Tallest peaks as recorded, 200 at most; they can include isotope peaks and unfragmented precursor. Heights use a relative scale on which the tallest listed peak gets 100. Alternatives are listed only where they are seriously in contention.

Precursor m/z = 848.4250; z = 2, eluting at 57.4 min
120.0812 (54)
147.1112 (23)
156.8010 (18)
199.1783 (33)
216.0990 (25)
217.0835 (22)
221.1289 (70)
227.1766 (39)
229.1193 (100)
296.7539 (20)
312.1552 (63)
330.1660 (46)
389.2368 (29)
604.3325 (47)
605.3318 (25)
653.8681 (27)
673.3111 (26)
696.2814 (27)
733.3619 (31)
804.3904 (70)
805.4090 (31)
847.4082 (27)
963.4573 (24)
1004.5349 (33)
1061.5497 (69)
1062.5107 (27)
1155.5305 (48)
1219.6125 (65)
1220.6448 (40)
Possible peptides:
#1 IDTFGTGTVAESQLEK, 0.99
Chemical formula: C73H118N18O28
Mass error: -0.5 ppm
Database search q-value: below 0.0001
Protein: S-adenosylmethionine synthase (metK, Q97RN9)
Residues whose order the peaks leave open: I1-D2, G5-T6, T8-A10, S12-Q13, L14-E15
Labelled peaks: y1+ +K (147.1112), y3+ +LE (389.2368), y5+ +SQ (604.3325), y6+ +E (733.3619), y9+ +TVA (1004.5349), y10+ +G (1061.5497), y12+ +GT (1219.6125), b2+ +ID (229.1193), b3+ +T (330.1660), b3-H2O+ (312.1552), internal SQ (216.0990), internal DT (217.0835), imm(F) (120.0812), y5+ isotope (605.3318)

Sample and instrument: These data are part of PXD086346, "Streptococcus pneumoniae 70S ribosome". The sample was obtained from Streptococcus pneumoniae TIGR4. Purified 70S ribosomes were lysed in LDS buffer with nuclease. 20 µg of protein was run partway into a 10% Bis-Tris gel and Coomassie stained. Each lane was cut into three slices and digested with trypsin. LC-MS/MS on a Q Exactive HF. The sample: strain: TIGR4; material: purified 70S ribosome; genotype: wild type; extract: in-gel trypsin digest, three gel slices. enzyme=trypsin. Run on Q Exactive HF.